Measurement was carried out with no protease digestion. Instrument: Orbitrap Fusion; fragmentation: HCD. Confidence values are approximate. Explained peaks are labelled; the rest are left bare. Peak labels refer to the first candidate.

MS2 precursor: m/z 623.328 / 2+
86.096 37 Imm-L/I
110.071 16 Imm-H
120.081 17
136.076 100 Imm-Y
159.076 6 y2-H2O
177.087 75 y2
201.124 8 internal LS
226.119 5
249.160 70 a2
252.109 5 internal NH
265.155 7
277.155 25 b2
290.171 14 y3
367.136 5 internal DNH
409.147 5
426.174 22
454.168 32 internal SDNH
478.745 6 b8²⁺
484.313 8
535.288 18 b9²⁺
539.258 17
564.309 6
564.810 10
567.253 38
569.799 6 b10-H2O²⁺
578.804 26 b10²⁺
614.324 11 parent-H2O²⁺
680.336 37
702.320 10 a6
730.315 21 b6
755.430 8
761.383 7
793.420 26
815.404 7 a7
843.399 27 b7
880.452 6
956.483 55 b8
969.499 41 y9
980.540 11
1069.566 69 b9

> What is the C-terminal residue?
A, that is, alanine.

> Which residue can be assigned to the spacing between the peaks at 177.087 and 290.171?
Peak-to-peak difference 113.084; matches leucine or isoleucine (L/I), residue mass 113.084.

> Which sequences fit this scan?
1. YLSDNHILISA, 99%
Likely co-fragmented peptide: KLLEPSSPQFV [z=2] - 265.16 -> y2; 484.31 -> b4; 755.43 -> b7; 761.38 -> y7; 980.54 -> b9